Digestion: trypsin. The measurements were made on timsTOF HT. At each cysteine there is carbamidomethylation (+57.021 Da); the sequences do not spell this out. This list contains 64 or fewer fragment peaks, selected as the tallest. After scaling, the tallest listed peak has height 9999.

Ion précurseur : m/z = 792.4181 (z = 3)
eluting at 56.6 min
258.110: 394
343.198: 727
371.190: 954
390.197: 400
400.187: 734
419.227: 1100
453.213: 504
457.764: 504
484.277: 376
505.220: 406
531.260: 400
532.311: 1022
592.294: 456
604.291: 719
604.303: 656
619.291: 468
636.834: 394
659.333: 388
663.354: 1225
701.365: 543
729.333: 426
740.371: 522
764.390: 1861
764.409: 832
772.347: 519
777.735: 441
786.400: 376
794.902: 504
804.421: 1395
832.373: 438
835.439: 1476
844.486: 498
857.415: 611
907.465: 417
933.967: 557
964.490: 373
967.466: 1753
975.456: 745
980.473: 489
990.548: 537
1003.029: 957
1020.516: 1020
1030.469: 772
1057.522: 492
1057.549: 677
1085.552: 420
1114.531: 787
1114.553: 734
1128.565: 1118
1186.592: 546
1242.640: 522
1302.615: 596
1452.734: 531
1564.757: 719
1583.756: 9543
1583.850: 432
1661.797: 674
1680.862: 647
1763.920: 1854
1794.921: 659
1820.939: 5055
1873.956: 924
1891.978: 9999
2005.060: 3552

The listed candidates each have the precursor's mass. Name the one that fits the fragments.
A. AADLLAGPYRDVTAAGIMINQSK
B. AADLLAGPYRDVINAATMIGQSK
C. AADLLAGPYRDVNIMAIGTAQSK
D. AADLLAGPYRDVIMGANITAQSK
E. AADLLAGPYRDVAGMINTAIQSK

Answer: B

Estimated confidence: 99%
Peaks accounted for: 1891.978 (y18), 1820.939 (y17), 2005.060 (y19), 1763.920 (y16), 835.439 (y8), 663.354 (y6), 419.227 (y4), 532.311 (y5), 1020.516 (y10), 1003.029 (y19²⁺), 371.190 (b4), 1873.956 (y18-H2O), 343.198 (a4), 1242.640 (b12), 258.110 (b3), 484.277 (b5)